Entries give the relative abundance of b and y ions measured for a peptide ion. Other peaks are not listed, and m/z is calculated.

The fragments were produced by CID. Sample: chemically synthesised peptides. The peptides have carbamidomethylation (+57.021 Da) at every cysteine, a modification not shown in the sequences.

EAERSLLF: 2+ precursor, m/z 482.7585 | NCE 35
166.086	100% <y1>
201.087	14% <b2>
279.170	59% <y2>
318.197	5% <y5^2>
330.130	4% <b3>
343.677	2% <b6^2>
382.719	27% <y6^2>
392.254	11% <y3>
400.219	48% <b7^2>
418.237	2% <y7^2>
635.388	5% <y5>
686.347	27% <b6>
764.430	20% <y6>
799.431	73% <b7>

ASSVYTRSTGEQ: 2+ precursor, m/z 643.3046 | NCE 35
246.108	1% <b3>
276.119	4% <y2>
333.140	29% <y3>
345.177	9% <b4>
383.198	1% <b7^2>
389.688	1% <y7^2>
426.714	2% <b8^2>
434.188	14% <y4>
471.220	20% <y8^2>
477.238	2% <b9^2>
505.749	4% <b10^2>
508.240	19% <b5>
521.220	40% <y5>
564.270	39% <y10^2>
570.270	15% <b11^2>
607.786	23% <y11^2>
609.288	11% <b6>
677.321	42% <y6>
765.389	38% <b7>
778.369	95% <y7>
852.421	25% <b8>
941.432	100% <y8>
953.469	74% <b9>
1010.490	18% <b10>
1040.501	8% <y9>
1127.533	6% <y10>
1139.533	77% <b11>

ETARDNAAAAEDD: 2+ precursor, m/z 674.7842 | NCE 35
231.098	4% <b2>
249.072	23% <y2>
378.114	21% <y3>
449.151	44% <y4>
450.712	2% <b9^2>
458.236	7% <b4>
486.231	20% <b10^2>
520.189	40% <y5>
524.221	1% <y10^2>
550.752	52% <b11^2>
559.739	2% <y11^2>
573.263	5% <b5>
591.226	23% <y6>
608.265	62% <b12^2>
610.263	1% <y12^2>
662.263	5% <y7>
687.306	7% <b6>
758.343	29% <b7>
776.306	3% <y8>
829.380	48% <b8>
891.333	3% <y9>
900.417	100% <b9>
971.454	69% <b10>
1047.434	2% <y10>
1100.497	27% <b11>
1118.471	6% <y11>

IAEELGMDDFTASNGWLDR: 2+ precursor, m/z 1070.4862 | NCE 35
314.171	3% <b3>
403.230	12% <y3>
443.214	11% <b4>
510.249	2% <y9^2>
556.298	10% <b5>
583.783	1% <y10^2>
589.309	9% <y4>
613.319	7% <b6>
641.297	4% <y11^2>
646.331	18% <y5>
698.810	1% <y12^2>
744.360	11% <b7>
760.374	100% <y6>
792.841	5% <y14^2>
847.406	77% <y7>
849.383	9% <y15^2>
859.387	12% <b8>
913.904	11% <y16^2>
918.443	68% <y8>
974.414	16% <b9>
978.426	12% <y17^2>
1013.944	5% <y18^2>
1019.490	61% <y9>
1121.482	18% <b10>
1166.559	23% <y10>
1222.530	16% <b11>
1281.586	28% <y11>
1293.567	22% <b12>
1380.599	50% <b13>
1396.613	49% <y12>
1494.642	7% <b14>
1527.653	19% <y13>
1551.663	6% <b15>
1584.675	56% <y14>
1697.759	8% <y15>
1737.742	6% <b16>
1826.801	2% <y16>
1850.827	5% <b17>
1965.854	5% <b18>

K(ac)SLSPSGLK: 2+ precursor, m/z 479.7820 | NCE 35
147.113	2% <y1>
229.634	14% <b4^2>
258.145	32% <b2>
260.197	1% <y2>
317.218	3% <y3>
371.229	23% <b3>
404.250	2% <y4>
458.261	11% <b4>
501.303	41% <y5>
588.335	61% <y6>
699.367	1% <b7>
701.419	100% <y7>
788.451	29% <y8>
812.451	6% <b8>

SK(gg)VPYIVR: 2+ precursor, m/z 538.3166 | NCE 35
175.119	3% <y1>
274.187	4% <y2>
330.177	23% <b2>
387.271	3% <y3>
401.727	2% <b6^2>
429.246	60% <b3>
494.801	3% <y7^2>
526.298	1% <b4>
550.335	1% <y4>
647.388	100% <y5>
689.362	2% <b5>
746.456	58% <y6>
802.446	4% <b6>
901.514	4% <b7>

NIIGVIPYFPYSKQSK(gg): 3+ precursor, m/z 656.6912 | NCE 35
228.134	14% <b2>
261.156	2% <y1>
341.218	10% <b3>
348.188	1% <y2>
398.240	2% <b4>
476.246	8% <y3>
497.308	3% <b5>
549.783	3% <y8^2>
610.392	5% <b6>
631.314	7% <y9^2>
679.841	12% <y10^2>
691.373	2% <y5>
707.445	1% <b7>
736.383	11% <y11^2>
785.917	8% <y12^2>
814.428	47% <y13^2>
854.437	3% <y6>
870.508	100% <b8>
951.489	3% <y7>
1017.577	1% <b9>
1358.674	1% <y10>

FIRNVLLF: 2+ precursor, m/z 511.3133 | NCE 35
166.086	28% <y1>
261.160	1% <b2>
279.170	27% <y2>
372.232	13% <b6^2>
392.254	4% <y3>
417.261	4% <b3>
428.774	100% <b7^2>
437.779	12% <y7^2>
491.323	3% <y4>
605.366	2% <y5>
630.372	7% <b5>
743.456	43% <b6>
761.467	5% <y6>
856.540	53% <b7>
874.551	1% <y7>

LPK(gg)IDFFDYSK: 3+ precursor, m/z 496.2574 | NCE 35
211.144	3% <b2>
234.145	3% <y2>
256.621	4% <y4^2>
283.687	4% <b4^2>
330.155	38% <y5^2>
341.200	28% <b5^2>
397.208	29% <y3>
403.690	59% <y6^2>
414.734	46% <b6^2>
453.282	6% <b3>
461.203	10% <y7^2>
488.269	27% <b7^2>
512.235	100% <y4>
517.745	2% <y8^2>
545.782	18% <b8^2>
566.366	17% <b4>
627.314	2% <b9^2>
638.814	18% <y9^2>
659.304	86% <y5>
670.830	3% <b10^2>
681.393	33% <b5>
687.340	56% <y10^2>
806.372	21% <y6>
828.461	24% <b6>
921.399	6% <y7>

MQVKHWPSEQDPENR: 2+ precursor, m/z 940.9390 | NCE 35
289.162	5% <y2>
359.175	4% <b3>
487.270	2% <b4>
497.750	2% <b8^2>
515.257	78% <y4>
624.329	4% <b5>
629.278	2% <y10^2>
630.284	2% <y5>
683.814	4% <b11^2>
697.808	10% <y11^2>
758.343	5% <y6>
761.855	9% <y12^2>
810.408	41% <b6>
811.390	13% <y13^2>
875.419	5% <y14^2>
887.385	6% <y7>
907.461	3% <b7>
974.417	4% <y8>
1071.470	86% <y9>
1123.535	7% <b9>
1251.594	3% <b10>
1257.549	41% <y10>
1366.621	100% <b11>
1394.608	43% <y11>
1522.703	2% <y12>
1592.716	6% <b13>
1706.759	1% <b14>

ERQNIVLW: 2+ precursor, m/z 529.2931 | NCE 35
205.097	84% <y1>
286.151	3% <b2>
318.181	67% <y2>
370.706	9% <b6^2>
414.210	6% <b3>
417.250	22% <y3>
427.248	46% <b7^2>
464.772	6% <y7^2>
641.337	32% <b5>
644.377	3% <y5>
740.405	62% <b6>
772.435	2% <y6>
853.489	100% <b7>
928.536	4% <y7>

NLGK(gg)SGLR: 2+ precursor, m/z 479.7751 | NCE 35
175.119	8% <y1>
228.134	21% <b2>
285.156	9% <b3>
288.203	7% <y2>
337.701	14% <y5^2>
345.224	19% <y3>
366.212	22% <y6^2>
392.719	4% <b7^2>
422.754	100% <y7^2>
432.257	67% <y4>
527.294	20% <b4>
614.326	10% <b5>
671.347	6% <b6>
674.394	23% <y5>
731.416	67% <y6>
784.431	8% <b7>
844.500	3% <y7>

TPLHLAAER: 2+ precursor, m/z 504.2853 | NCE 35
175.119	9% <y1>
199.108	7% <b2>
223.622	5% <y4^2>
304.162	6% <y2>
312.192	16% <b3>
348.693	82% <y6^2>
375.199	16% <y3>
405.235	100% <y7^2>
417.229	2% <b8^2>
446.236	69% <y4>
449.251	25% <b4>
453.761	67% <y8^2>
559.320	92% <y5>
562.335	25% <b5>
633.372	11% <b6>
696.379	92% <y6>
704.409	4% <b7>
809.463	32% <y7>
833.452	13% <b8>